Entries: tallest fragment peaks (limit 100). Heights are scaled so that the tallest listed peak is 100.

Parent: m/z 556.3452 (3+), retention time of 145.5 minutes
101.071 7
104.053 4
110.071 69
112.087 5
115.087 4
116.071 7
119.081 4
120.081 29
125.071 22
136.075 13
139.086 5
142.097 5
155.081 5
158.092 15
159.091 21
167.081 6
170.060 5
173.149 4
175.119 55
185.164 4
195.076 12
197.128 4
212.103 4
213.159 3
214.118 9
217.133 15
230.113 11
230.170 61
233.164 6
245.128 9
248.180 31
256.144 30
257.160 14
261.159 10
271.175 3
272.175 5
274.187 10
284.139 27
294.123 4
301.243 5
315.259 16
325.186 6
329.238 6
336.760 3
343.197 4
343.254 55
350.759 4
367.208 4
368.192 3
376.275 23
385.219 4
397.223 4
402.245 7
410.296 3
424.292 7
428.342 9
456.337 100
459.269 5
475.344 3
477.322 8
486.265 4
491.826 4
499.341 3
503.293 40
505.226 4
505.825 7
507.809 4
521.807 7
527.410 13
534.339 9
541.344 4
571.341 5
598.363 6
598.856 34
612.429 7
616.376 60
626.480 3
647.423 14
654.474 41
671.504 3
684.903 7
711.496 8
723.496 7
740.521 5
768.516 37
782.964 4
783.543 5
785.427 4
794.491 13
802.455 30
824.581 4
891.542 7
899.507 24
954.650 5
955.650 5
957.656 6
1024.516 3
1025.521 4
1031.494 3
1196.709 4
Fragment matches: 101.071 (imm. Q), 112.087 (imm. R-NH3), 158.092 (y(1)-NH3), 159.091 (imm. W), 175.119 (y(1)), 185.164 (LV-CO internal), 212.103 (NP internal), 213.159 (LV internal), 214.118 (VN internal), 230.113 (TQ internal), 230.170 (tag ion), 256.144 (PW-CO internal), 257.160 (y(2)-NH3), 274.187 (y(2)), 284.139 (PW internal), 315.259 (a(1)), 325.186 (LTQ-H2O internal), 343.197 (LTQ internal), 343.254 (b(1)), 385.219 (y(3)-NH3), 397.223 (PWL internal), 402.245 (y(3)), 428.342 (a(2)), 456.337 (b(2)), 486.265 (y(4)-NH3), 503.293 (y(4)), 527.410 (a(3)), 598.363 (y(5)-H2O), 616.376 (y(5)), 626.480 (a(4)), 654.474 (b(4)), 740.521 (a(5)), 768.516 (b(5)), 785.427 (y(6)-NH3), 802.455 (y(6)), 899.507 (y(7))
Top hit: (tmt)-LLVVNPWLTQVR (near certain, 99%)
Modifications: a TMT 6/10/11-plex tag on the N-terminus
Molecular formula: C76[13C]4H132N19[15N]O18
Theoretical neutral mass: 1666.0133 Da
Share of listed intensity explained: 58%
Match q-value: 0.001
Precursor neutral mass: 1666.014 Da
Order taken from the database: none

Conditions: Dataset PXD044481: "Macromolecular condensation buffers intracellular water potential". Material from Mus musculus was analysed. Conditions of this sample: material: primary lung fibroblasts; tmt channels: control, hypoosmotic, hyperosmotic, low temperature, high temperature (duplicates) mixed in one run. The proteins underwent trypsin digestion. Data were collected with HCD fragmentation on Q Exactive.